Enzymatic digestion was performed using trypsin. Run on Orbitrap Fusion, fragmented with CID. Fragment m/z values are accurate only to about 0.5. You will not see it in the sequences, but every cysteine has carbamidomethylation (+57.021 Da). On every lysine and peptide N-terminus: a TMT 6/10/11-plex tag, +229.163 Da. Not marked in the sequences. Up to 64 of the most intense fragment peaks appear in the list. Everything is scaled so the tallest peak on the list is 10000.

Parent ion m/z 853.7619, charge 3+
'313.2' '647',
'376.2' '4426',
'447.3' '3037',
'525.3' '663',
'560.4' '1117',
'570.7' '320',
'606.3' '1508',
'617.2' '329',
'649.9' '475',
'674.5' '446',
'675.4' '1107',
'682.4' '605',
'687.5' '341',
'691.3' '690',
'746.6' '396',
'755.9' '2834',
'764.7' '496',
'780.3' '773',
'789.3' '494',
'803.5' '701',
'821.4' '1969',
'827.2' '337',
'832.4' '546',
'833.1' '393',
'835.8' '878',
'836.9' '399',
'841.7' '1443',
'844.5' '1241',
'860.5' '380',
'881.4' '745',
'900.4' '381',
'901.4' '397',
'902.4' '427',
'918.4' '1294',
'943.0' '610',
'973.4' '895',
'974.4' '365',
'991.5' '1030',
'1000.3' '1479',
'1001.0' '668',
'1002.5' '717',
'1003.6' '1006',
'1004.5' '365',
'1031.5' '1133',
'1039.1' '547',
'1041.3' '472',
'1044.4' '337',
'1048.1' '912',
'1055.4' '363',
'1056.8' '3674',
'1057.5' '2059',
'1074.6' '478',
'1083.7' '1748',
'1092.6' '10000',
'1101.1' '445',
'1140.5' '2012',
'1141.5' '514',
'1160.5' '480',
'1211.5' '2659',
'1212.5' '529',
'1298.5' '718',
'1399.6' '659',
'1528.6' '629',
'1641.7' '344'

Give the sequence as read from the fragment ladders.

The neutral mass is 2558.264 Da for the 3+ precursor at m/z 853.7619.

y-ion ladder, read starting at the C-terminus, from H2O plus a proton (19.018):
y1 376.2: +357.2 = K(+229.16)
y2 447.3: +71.1 = A
y3 560.4: +113.1 = L/I
y4 675.4: +115.0 = D
y5 803.5: +128.1 = Q
y6 918.4: +114.9 = D
y7 1031.5: +113.1 = L/I
y8 1160.5: +129.0 = E
From the last y ion up to MH+: 1398.8 = an open gap

With a proton (1.007) as the starting point, the b ladder from the N-terminus reads:
b(n) 617.2: +616.2 = an open gap
b(n) 780.3: +163.1 = Y
b(n) 881.4: +101.1 = T
b(n) 1041.3: +159.9 = C(+57.02)
b(n) 1140.5: +99.2 = V
b(n) 1211.5: +71.0 = A
b(n) 1298.5: +87.0 = S
b(n) 1399.6: +101.1 = T
b(n) 1528.6: +129.0 = E
b(n) 1641.7: +113.1 = L/I

Result: [616.2]YTCVASTELDQDLAK, incomplete where a mass is shown. Any L could be I.

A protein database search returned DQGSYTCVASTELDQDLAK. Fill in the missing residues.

Gap 616.2 -> [+229.1629]-DQGS (616.302)
Its calculated mass is 2558.258 Da, and the precursor gives 2558.264.

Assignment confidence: confident, 99%
Fragment assignments: 376.2 y1, 447.3 y2, 560.4 y3, 606.3 b9(2+), 617.2 b4, 649.9 b10(2+), 675.4 y4, 691.3 b11-18(2+), 755.9 b12-18(2+), 764.7 b12(2+), 780.3 b5, 803.5 y5, 821.4 b13(2+), 881.4 b6, 900.4 y6-18, 901.4 y6-17, 918.4 y6, 943.0 b15(2+), 991.5 b16-18(2+), 1000.3 b16(2+), 1031.5 y7, 1041.3 b7, 1044.4 y17(2+), 1048.1 b17-18(2+), 1056.8 b17(2+), 1083.7 b18-18(2+), 1092.6 b18(2+), 1140.5 b8, 1141.5 b8 13C, 1160.5 y8, 1211.5 b9, 1212.5 b9 13C, 1298.5 b10, 1399.6 b11, 1528.6 b12, 1641.7 b13